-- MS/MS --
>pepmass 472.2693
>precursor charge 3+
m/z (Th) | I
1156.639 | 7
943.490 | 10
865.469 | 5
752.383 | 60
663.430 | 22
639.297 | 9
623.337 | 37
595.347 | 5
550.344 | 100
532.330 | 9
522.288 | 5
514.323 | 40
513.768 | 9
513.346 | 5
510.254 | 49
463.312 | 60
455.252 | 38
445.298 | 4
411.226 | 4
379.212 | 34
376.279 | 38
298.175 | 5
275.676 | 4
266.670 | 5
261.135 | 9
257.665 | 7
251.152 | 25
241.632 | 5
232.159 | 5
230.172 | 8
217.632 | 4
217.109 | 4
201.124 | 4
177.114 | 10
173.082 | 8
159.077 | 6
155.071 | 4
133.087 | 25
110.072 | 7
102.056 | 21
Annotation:
mz,ion
376.279,y1 +K[+229.1629]
463.312,y2 +S
232.159,y2^2
550.344,y3 +S
275.676,y3^2
663.430,y4 +L
251.152,b2 +LH
379.212,b3 +Q
510.254,b4 +M
623.337,b5 +I
752.383,b6 +E
865.469,b7 +L
445.298,y2-H2O
532.330,y3-H2O
266.670,y3-H2O^2
595.347,a5
201.124,internal LS
102.056,imm. E
110.072,imm. H
230.172,cleaved tag
Candidate peptides:
* LHQMIELSSK[+229.1629] [very strong, 99%]
Molecular formula: C59[13C]4H108N15[15N]O18S
Mass error: +0.6 ppm
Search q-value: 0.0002
Source protein: Heat shock 70 kDa protein 12A (Hspa12a, Q8K0U4)
Species: Mus musculus
Observed mass: 1413.786 Da
Residues the ladder does not order: L1-H2

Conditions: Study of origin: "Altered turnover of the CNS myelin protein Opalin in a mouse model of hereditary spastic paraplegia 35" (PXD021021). The sample derives from Mus musculus. Conditions of this sample: material: brain myelin; mixed conditions: wild type and FA2H knockout at 6, 13 and 17 months. The protease here was trypsin. Spectra were acquired on LTQ Orbitrap Velos. These are deconvoluted peaks, so an ion of higher charge, the precursor included, can appear at its 1+ m/z.